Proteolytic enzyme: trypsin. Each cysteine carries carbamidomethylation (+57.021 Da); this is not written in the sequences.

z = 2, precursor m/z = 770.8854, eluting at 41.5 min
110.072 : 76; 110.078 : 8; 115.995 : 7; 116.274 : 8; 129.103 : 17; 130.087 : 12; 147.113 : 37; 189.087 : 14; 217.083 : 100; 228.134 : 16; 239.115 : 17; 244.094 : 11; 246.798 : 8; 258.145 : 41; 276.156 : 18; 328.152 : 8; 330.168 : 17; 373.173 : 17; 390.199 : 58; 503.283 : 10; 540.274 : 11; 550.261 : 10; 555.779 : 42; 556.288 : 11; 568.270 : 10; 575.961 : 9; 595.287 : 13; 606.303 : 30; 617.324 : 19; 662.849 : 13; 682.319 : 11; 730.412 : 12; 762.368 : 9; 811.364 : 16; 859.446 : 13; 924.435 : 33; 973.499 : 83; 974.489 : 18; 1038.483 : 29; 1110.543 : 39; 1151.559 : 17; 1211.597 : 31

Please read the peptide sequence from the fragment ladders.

Precursor (2+) at m/z 770.8854: neutral mass 1539.756 Da.

The y series is read from the C-terminus and starts from water plus a proton (19.018):
y1 147.113: +128.095 = K
y2 276.156: +129.043 = E
y3 390.199: +114.043 = N
y4 503.283: +113.084 = L/I
y5 617.324: +114.041 = N
y6 730.412: +113.088 = L/I
y7 859.446: +129.034 = E
y8 973.499: +114.053 = N
y9 1110.543: +137.044 = H
y10 1211.597: +101.054 = T
Taking the last y ion from MH+ leaves 329.17 = a stretch of undetermined residues

b series, reading in from the N-terminus, initial value a proton (1.007):
b2 217.083: +216.076 = perhaps D + T, or E + S (order unknown)
b3 330.168: +113.085 = L/I
b5 568.270: +238.102 = perhaps H + T (order unknown)
b6 682.319: +114.049 = N
b7 811.364: +129.045 = E
b8 924.435: +113.071 = L/I
b9 1038.483: +114.048 = N
b10 1151.559: +113.076 = L/I
The last b ion falls 371.19 short of MH+ minus water, which corresponds to a stretch of undetermined residues

Result: (216.076 Da)LTHNELNLNEK, incomplete where a mass is shown. Any L could be I.

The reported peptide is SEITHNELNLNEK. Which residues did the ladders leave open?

Gap 216.076 -> SE (216.075)
Peptide mass: 1539.753 Da (calculated).

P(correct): 0.99
Peak identities: y1 +K = 147.113, y2 +E = 276.156, y3 +N = 390.199, y4 +L = 503.283, y5 +N = 617.324, y6 +L = 730.412, y7 +E = 859.446, y8 +N = 973.499, y9 +H = 1110.543, y9^2+ = 555.779, y10 +T = 1211.597, y10^2+ = 606.303, y11^2+ +I = 662.849, b2 +SE = 217.083, b3 +I = 330.168, b5 +TH = 568.270, b6 +N = 682.319, b7 +E = 811.364, b8 +L = 924.435, b9 +N = 1038.483, b10 +L = 1151.559, y1-H2O = 129.103, y1-NH3 = 130.087, y2-H2O = 258.145, y3-NH3 = 373.173, b5-H2O = 550.261, a2 = 189.087, a5 = 540.274, precursor-NH3^2+ = 762.368, internal-LN = 228.134, internal-TH = 239.115, internal-NE = 244.094, H immonium = 110.072